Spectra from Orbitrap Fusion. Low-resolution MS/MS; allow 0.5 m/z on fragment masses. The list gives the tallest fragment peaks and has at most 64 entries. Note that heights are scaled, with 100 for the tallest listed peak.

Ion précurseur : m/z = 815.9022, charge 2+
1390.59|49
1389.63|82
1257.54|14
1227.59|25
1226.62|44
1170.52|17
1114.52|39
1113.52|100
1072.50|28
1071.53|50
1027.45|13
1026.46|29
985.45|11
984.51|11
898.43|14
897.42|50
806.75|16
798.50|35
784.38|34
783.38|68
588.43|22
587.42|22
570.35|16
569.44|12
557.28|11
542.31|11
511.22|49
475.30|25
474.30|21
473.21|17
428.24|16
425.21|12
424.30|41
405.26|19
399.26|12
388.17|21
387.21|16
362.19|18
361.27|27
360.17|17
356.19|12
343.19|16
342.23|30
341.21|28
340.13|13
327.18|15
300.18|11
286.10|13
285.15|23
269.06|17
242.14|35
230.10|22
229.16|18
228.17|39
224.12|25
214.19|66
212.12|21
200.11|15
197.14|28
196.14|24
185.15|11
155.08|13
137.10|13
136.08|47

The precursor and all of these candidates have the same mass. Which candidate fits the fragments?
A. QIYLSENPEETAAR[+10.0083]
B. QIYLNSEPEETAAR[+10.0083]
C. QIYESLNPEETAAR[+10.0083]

QIYLSENPEETAAR[+10.0083] (A). Ion types: b and y; matched: 12 for A, 10 for B and 10 for C.

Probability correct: 0.99
Matched peaks: 185.15 y1; 327.18 y3; 428.24 y4; 557.28 y5; 783.38 y7; 897.42 y8; 1026.46 y9; 1113.52 y10; 1226.62 y11; 1389.63 y12; 242.14 b2; 405.26 b3; 224.12 b2-H2O; 387.21 b3-H2O; 388.17 b3-NH3; 587.42 b5-H2O; 588.43 b5-NH3; 214.19 a2; 806.75 prec-H2O^2; 136.08 imm Y; 784.38 y7 M+1; 898.43 y8 M+1; 1027.45 y9 M+1; 1114.52 y10 M+1; 1227.59 y11 M+1; 1390.59 y12 M+1